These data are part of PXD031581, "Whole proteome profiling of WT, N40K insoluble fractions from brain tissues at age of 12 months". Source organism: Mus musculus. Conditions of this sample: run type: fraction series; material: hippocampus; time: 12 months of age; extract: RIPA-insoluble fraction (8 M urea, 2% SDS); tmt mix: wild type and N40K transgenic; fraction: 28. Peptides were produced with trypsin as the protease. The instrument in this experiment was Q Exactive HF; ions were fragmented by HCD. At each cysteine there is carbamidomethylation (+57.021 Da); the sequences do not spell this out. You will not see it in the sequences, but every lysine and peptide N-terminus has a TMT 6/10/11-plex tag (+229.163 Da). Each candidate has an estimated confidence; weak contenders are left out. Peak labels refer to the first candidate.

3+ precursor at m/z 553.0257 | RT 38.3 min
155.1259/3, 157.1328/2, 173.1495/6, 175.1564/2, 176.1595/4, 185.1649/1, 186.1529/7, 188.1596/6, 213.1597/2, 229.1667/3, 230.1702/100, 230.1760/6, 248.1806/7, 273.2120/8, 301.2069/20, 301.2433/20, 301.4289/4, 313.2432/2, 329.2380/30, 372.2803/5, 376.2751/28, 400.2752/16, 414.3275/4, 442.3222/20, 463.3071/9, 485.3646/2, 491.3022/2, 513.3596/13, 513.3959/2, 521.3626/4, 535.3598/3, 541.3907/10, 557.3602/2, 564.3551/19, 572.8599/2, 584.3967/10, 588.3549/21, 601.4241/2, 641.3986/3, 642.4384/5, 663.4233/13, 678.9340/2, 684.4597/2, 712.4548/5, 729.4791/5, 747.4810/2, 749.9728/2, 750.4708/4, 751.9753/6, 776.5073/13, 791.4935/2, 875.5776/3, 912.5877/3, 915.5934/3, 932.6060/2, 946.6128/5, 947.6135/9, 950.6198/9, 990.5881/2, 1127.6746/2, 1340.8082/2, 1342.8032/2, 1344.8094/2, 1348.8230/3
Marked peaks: y1 +K (376.28); y2 +D (491.30); y3 +P (588.35); y6++ +AQK (572.86); y8++ +VL (678.93); b1 +A (301.21); b2 +V (400.28); b3 +L (513.36); b4 +A (584.40); b5 +Q (712.45); b6++ +K (535.36); b8++ +PD (641.40); y6-NH3 (1127.67); a1 (273.21); a2 (372.28); a3 (485.36); a5 (684.46); int. AQK (557.36); cleaved tag (230.17)
Peptide call: AVLAQKPDK - 0.99
PTMs: only the fixed ones
Chemical formula: C67[13C]12H136N15[15N]3O19
Calculated monoisotopic mass: 1656.0543 Da
Explained intensity: 47%
Bond coverage: 8 of 8
Protein match: Protein piccolo (Pclo, Q9QYX7)
Position in protein: 981-989
Organism: Mus musculus
Residues whose order the peaks leave open: none